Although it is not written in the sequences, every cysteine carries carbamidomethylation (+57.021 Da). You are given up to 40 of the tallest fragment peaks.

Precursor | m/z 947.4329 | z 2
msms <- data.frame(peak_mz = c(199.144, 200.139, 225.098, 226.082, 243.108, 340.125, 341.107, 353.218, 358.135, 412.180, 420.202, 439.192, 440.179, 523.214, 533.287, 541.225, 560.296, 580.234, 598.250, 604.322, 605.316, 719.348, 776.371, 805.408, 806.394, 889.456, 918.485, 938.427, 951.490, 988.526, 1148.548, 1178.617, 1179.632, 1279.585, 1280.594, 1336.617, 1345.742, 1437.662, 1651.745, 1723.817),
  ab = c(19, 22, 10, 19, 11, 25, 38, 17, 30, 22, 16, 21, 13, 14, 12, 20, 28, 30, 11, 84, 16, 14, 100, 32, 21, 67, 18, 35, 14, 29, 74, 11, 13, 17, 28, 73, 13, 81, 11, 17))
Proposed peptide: QNDVTGMCVIGDALNMR (99%)
Chemical formula: C75H128N24O27S3
Explained intensity: 71%
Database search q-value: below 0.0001
Source protein: Squalene epoxidase ERG1 (ERG1, P32476)
Protein positions: 324-340
Precursor neutral mass: 1892.851 Da
Stretches of unproven order: Q1-N2, N15-R17
Peak labels:
* 225.098 = b2-H2O
* 226.082 = b2-NH3
* 243.108 = b2
* 340.125 = b3-H2O
* 341.107 = b3-NH3
* 358.135 = b3
* 420.202 = y3
* 439.192 = b4-H2O
* 440.179 = b4-NH3
* 533.287 = y4
* 541.225 = b5-NH3
* 598.250 = b6-NH3
* 604.322 = y5
* 719.348 = y6
* 776.371 = y7
* 889.456 = y8
* 938.427 = parent-H2O^2
* 988.526 = y9
* 1148.548 = y10
* 1279.585 = y11
* 1336.617 = y12
* 1437.662 = y13
* 1651.745 = y15

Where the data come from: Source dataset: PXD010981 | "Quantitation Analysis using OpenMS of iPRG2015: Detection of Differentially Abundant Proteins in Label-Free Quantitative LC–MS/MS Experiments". The sample was sourced from Saccharomyces cerevisiae. Conditions of this sample: strain: S288c (ATCC 204508); material: tryptic digest of whole cells with spiked-in protein digests; spike-in mixture: sample 1. Proteolytic enzyme: trypsin. Measured on Q Exactive (HCD).